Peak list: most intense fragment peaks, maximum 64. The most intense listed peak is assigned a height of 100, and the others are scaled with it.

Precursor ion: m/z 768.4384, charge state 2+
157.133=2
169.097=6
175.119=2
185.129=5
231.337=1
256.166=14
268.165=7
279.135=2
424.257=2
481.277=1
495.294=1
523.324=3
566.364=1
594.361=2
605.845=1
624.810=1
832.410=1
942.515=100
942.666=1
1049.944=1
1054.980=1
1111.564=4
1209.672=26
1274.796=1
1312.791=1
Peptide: ALAAPAVPPAPGPPGPR (highly likely, 90%)
Modifications: none | Monoisotopic mass: 1534.8620 Da | Precursor error: +0.2 ppm | Matched intensity: 89% | Bonds covered: 7 of 16 | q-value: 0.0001 | Observed mass: 1534.862 Da
Annotation:
942.515,y10
1209.672,y13
256.166,b3
268.165,int PAV
169.097,int AP
185.129,b2
157.133,a2
424.257,b5
175.119,y1
594.361,b7
495.294,b6
566.364,a7

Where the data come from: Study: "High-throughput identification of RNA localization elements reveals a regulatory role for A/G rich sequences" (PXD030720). Organism of origin: Mus musculus. Digestion: trypsin. The peptides were measured on Q Exactive HF. Fragment peaks have been charge-reduced to 1+ wherever their charge could be determined.